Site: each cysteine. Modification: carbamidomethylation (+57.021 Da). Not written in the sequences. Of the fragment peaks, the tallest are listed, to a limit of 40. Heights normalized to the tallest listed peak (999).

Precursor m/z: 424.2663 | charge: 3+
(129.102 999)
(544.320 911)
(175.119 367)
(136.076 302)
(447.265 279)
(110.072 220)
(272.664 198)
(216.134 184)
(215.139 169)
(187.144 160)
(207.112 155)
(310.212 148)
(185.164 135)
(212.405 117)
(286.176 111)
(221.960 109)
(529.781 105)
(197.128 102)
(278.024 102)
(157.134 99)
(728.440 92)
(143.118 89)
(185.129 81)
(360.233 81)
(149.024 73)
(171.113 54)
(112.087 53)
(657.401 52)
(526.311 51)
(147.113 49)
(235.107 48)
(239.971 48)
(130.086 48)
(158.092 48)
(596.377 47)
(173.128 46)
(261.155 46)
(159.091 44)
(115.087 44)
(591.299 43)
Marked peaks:
175.119,y1
360.233,y3
447.265,y4
544.320,y5
272.664,y5^2
657.401,y6
728.440,y7
216.134,b2
158.092,y1-NH3
526.311,y5-H2O
596.377,b6-H2O
286.176,internal TLA
112.087,immonium R-NH3
Peptide call: SKLTLAIPSKGR
ID confidence: 98%
Other candidates: none found
Mods: none
Molecular formula: C56H103N17O16
Calculated mass: 1269.7769 Da
Mass error: +0.2 ppm
Explained intensity: 40%
Cleavages seen: 7 of 11
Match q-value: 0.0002
Observed mass: 1269.777 Da

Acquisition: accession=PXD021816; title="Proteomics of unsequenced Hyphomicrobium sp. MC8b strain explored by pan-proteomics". The specimen is from Hyphomicrobium sp. MC8b. Experimental condition: strain: MC8b; material: cells; medium: mineral minimal medium; time: exponential phase; genome: PRJEB40967. Digestion: trypsin. Mass spectrometer: Q Exactive HF.